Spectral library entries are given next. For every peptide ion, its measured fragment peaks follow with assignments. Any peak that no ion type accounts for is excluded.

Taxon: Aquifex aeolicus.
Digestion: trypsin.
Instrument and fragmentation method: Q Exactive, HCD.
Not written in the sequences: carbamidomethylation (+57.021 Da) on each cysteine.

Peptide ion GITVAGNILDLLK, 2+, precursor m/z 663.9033
171.113 309 b2
228.133 163 internal VAG
254.150 331 b3-H2O
260.197 122 y2
272.159 556 b3
353.218 258 b4-H2O
456.244 91 internal NILD
488.310 158 y4
601.391 119 y5
885.539 647 y8
956.573 999 y9
1055.643 294 y10
Certainty: very high

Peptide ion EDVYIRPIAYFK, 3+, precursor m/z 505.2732
217.082 84 a2
227.066 210 b2-H2O
245.077 149 b2
276.170 64 y2-H2O
282.182 42 internal PIA
294.181 325 y2
326.135 48 b3-H2O
433.255 150 internal YIR
447.764 285 y7^2
457.243 112 y3
528.284 100 y4
585.837 999 y9^2
635.371 229 y10^2
692.888 91 y11^2
738.422 178 y6
758.385 47 b6-H2O
877.494 338 y7-NH3
894.523 45 y7
Certainty: very high

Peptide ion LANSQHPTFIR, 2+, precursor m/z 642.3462
157.133 149 a2
175.120 203 y1
185.129 150 b2
288.203 52 y2
299.171 58 b3
368.192 51 b4-H2O
385.719 53 y6^2
386.207 47 b4
435.274 35 y3
441.240 27 y7-NH3^2
467.201 39 internal NSQH
493.267 81 y8^2
496.249 33 b5-H2O
514.264 74 b5
536.320 61 y4
541.776 66 y9-NH3^2
550.287 195 y9^2
585.804 240 y10^2
633.374 999 y5
633.840 169 precursor-NH3^2
651.321 197 b6
770.430 483 y6
898.489 104 y7
985.526 122 y8
1099.557 163 y9
Certainty: very high

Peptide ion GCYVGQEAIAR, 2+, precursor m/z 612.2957
175.119 87 y1
190.064 53 a2
218.059 497 b2
235.144 127 internal YV-CO
246.156 56 y2
263.139 35 internal YV
296.105 29 internal CY-CO
324.102 26 internal CY
353.126 15 a3
359.241 36 y3
381.123 250 b3
386.169 17 internal GQEA
430.276 111 y4
452.197 22 a4
480.191 28 b4
559.319 105 y5
687.377 103 y6
726.393 19 y7-H2O
727.373 39 y7-NH3
744.399 999 y7
843.468 473 y8
1006.530 356 y9
Certainty: very high